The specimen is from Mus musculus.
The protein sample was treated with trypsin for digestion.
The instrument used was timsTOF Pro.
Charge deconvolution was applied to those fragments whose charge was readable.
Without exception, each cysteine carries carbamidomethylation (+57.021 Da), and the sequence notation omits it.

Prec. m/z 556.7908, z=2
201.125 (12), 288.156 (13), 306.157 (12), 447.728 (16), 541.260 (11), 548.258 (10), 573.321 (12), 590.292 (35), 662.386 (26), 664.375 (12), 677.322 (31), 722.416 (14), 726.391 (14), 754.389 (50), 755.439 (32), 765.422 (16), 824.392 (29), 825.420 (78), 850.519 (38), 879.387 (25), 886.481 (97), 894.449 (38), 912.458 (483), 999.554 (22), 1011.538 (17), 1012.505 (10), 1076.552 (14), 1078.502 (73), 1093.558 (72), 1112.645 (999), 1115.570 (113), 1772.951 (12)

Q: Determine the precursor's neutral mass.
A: 1111.567 Da, from (m/z − 1.00728) × 2.

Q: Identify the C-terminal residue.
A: Arginine, i.e. R.

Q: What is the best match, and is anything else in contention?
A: TVSAK[+86.0368]YAMR
Posterior probability: 90%

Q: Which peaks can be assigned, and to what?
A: b2+ at 201.13; b3+ at 288.16; y2+ at 306.16; y7-H2O++ at 447.73; b5+ at 573.32; y5+ at 754.39; y6+ at 825.42; y7-H2O+ at 894.45; y7+ at 912.46; y8+ at 1011.54